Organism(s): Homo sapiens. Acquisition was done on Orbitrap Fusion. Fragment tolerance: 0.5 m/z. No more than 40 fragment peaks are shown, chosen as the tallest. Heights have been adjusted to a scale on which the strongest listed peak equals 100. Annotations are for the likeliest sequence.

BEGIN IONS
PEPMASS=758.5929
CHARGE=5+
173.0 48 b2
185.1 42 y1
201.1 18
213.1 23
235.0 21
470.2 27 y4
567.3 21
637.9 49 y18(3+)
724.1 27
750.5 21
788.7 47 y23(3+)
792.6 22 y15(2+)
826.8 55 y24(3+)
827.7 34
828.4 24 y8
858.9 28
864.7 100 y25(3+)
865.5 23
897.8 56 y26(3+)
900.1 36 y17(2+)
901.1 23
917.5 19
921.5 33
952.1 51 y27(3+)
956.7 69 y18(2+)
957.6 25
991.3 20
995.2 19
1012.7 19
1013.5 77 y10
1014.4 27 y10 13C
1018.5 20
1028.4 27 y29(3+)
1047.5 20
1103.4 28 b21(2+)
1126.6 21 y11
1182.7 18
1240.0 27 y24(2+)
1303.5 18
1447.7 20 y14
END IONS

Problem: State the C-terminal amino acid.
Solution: Arginine, R.

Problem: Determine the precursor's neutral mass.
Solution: The m/z less the proton mass (1.00728), all multiplied by 5, is 3787.928 Da.

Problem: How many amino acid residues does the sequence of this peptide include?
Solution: Residue count: 36.

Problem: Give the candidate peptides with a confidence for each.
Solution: TAADNFSTQYVLDGSGHILSQK(+8)PSHLGQGTTVTALR(+10) [99%]

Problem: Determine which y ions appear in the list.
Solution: y1, y4, y8, y10, y11, y14, y15, y17, y18, y23, y24, y25, y26, y27 and y29.

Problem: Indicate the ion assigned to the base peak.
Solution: The annotation at m/z 864.7 is y25(3+), which stands for the last 25 residues (LDGSGHILSQKPSHLGQGTTVTALR), charge 3+.